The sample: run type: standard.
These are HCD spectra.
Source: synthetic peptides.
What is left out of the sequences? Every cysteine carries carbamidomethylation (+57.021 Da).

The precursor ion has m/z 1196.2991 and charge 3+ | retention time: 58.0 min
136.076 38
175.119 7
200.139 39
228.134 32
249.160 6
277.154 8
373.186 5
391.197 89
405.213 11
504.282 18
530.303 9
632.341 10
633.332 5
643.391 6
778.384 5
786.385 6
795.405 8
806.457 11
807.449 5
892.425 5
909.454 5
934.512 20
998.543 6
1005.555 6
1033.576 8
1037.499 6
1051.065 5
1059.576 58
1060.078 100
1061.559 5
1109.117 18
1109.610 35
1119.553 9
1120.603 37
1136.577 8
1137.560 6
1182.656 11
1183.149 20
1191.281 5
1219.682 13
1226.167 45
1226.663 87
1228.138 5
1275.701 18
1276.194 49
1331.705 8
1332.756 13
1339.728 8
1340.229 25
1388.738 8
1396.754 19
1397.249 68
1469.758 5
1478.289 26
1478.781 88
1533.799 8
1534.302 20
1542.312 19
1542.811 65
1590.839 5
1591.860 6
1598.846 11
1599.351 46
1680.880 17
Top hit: NLYLQYNQVSFVPRGVFNDLVSVQYLNLQR - 0.99
PTMs: none | Matched intensity: 84% | Neutral mass: 3585.875 Da | Order not shown by the fragments: N1-L2, P13-D19, N27-Q29
Fragment annotation:
m/z 175.12: y1
m/z 530.30: y4
m/z 643.39: y5
m/z 806.46: y6
m/z 934.51: y7
m/z 1033.58: y8
m/z 1120.60: y9
m/z 1219.68: y10
m/z 1332.76: y11
m/z 1059.58: y18 2+
m/z 1109.12: y19 2+
m/z 1182.66: y20 2+
m/z 1226.17: y21 2+
m/z 1275.70: y22 2+
m/z 1339.73: y23 2+
m/z 1396.75: y24 2+
m/z 1478.29: y25 2+
m/z 1542.31: y26 2+
m/z 1598.85: y27 2+
m/z 228.13: b2
m/z 391.20: b3
m/z 504.28: b4
m/z 632.34: b5
m/z 795.41: b6
m/z 909.45: b7
m/z 1037.50: b8
m/z 1136.58: b9
m/z 1469.76: b12
m/z 1051.07: y18-NH3 2+
m/z 1533.80: y26-NH3 2+
m/z 373.19: b3-H2O
m/z 778.38: b6-NH3
m/z 892.43: b7-NH3
m/z 1119.55: b9-NH3
m/z 1061.56: b18-H2O 2+
m/z 200.14: a2
m/z 249.16: LY-CO internal
m/z 277.15: LY internal
m/z 405.21: YLQ internal
m/z 136.08: Y immonium
m/z 1060.08: y18 2+ M+1
m/z 1109.61: y19 2+ M+1
m/z 1183.15: y20 2+ M+1
m/z 1226.66: y21 2+ M+1
m/z 1276.19: y22 2+ M+1
m/z 1478.78: y25 2+ M+1
m/z 1534.30: y26-NH3 2+ M+1
m/z 1542.81: y26 2+ M+1